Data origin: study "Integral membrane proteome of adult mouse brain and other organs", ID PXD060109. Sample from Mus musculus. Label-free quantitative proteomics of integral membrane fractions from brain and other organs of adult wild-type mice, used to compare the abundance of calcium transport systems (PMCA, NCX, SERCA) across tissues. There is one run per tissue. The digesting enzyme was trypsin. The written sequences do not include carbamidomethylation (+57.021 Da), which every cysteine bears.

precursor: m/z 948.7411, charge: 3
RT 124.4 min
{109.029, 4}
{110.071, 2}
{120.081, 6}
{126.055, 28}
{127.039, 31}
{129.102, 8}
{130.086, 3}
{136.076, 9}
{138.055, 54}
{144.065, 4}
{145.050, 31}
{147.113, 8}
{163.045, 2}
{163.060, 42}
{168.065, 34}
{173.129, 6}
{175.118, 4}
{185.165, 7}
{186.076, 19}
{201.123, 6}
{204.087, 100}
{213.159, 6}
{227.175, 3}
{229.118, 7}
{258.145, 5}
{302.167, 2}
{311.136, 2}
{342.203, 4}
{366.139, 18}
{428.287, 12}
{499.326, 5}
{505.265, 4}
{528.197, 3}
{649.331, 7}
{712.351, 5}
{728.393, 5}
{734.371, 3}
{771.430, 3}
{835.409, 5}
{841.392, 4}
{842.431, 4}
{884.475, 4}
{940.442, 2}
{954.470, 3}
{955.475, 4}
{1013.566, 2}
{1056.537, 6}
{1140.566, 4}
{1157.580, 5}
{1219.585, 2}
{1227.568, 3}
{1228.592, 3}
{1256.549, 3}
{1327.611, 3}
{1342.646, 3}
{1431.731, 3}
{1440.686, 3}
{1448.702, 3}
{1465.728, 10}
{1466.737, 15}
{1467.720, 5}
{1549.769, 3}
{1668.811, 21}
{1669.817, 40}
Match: no peptide assigned
Neutral mass: 2843.201 Da